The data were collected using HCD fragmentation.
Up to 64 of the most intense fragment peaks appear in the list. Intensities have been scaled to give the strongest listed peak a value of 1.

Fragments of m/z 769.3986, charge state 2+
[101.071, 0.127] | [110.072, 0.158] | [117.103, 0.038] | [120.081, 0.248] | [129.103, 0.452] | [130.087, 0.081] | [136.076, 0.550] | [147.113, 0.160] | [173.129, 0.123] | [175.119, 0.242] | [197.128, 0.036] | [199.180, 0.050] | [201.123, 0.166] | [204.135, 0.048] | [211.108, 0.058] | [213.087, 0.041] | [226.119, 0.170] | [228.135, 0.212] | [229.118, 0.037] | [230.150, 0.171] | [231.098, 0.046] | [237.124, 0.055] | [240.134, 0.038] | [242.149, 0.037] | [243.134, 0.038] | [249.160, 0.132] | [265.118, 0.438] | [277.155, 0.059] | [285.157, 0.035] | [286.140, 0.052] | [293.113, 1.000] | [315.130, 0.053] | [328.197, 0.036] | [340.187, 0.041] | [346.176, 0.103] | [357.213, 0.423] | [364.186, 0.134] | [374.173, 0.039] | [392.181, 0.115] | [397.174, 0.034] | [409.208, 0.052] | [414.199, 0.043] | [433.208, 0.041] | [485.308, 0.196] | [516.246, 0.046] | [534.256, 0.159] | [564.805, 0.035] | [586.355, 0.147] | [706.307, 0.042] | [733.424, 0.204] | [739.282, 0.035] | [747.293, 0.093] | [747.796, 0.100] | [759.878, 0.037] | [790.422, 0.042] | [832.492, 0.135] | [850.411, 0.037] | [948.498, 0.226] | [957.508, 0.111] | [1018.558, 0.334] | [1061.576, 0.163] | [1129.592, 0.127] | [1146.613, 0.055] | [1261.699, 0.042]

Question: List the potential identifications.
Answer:
  YEVQGEVFTKPQL (0.99)

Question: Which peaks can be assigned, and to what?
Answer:
101.07  imm Q
120.08  imm F
136.08  imm Y
201.12  internal-EV-28
211.11  internal-EV-18
226.12  internal-PQ
228.14  internal-VQ
229.12  internal-EV
230.15  internal-TK
242.15  y_2-18
243.13  y_2-17
265.12  a_2
285.16  internal-VQG
286.14  internal-GEV
293.11  b_2
315.13  internal-QGE
340.19  y_3-17
357.21  y_3
364.19  a_3
374.17  b_3-18
392.18  b_3
414.20  internal-EVQG
433.21  internal-GEVF
485.31  y_4
564.81  y_10-18^2
586.36  y_5
706.31  b_6
733.42  y_6
832.49  y_7
1018.56  y_9
1129.59  y_10-17
1146.61  y_10